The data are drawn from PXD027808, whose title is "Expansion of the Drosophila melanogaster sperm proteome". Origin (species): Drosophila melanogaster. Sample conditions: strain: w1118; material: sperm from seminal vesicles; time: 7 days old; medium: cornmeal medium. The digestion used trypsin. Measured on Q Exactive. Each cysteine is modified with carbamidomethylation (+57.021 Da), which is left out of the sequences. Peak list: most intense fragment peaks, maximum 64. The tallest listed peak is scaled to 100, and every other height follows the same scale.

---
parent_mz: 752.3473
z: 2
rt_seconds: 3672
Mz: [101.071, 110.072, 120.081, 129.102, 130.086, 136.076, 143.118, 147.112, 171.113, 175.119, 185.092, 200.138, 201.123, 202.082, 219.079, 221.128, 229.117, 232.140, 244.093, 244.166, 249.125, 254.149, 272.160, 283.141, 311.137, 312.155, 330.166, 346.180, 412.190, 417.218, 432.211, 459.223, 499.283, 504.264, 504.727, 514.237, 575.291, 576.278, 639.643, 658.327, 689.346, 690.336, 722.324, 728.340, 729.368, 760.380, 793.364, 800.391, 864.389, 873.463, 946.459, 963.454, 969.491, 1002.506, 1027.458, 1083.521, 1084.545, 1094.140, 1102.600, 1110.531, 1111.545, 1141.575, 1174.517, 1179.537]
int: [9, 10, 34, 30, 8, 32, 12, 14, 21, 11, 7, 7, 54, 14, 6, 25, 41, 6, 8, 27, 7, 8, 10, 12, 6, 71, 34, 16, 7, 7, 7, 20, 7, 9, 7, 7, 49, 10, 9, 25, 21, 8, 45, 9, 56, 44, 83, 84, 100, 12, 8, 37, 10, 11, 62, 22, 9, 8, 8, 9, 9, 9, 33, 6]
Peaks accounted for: 175.119: y1+ +R, 232.140: y2+ +G, 346.180: y4+ +GG, 417.218: y5+ +A, 575.291: y7+ +GT, 722.324: y8+ +M[Oxidation], 793.364: y9+ +A, 864.389: y10+ +A, 1027.458: y11+ +Y, 514.237: y11++, 1174.517: y12+ +F, 229.117: b2+ +DL, 330.166: b3+ +T, 658.327: y8-CH4SO+, 1110.531: y12-CH4SO+, 312.155: b3-H2O+, 459.223: b4-H2O+, 201.123: a2+, 219.079: AM[Oxidation] internal, 221.128: TF-CO internal, 249.125: TF internal, 283.141: FY-CO internal, 311.137: FY internal, 120.081: Imm-F, 136.076: Imm-Y
Sequence: DLTFYAAM[Oxidation]GTAGGGR
Probability: 99%
Modifications: oxidation on M8
Mass error: -1.5 ppm
Explained intensity: 56%
Cleavages seen: 11 of 14
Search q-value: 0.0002
Organism: Drosophila melanogaster
Observed mass: 1502.680 Da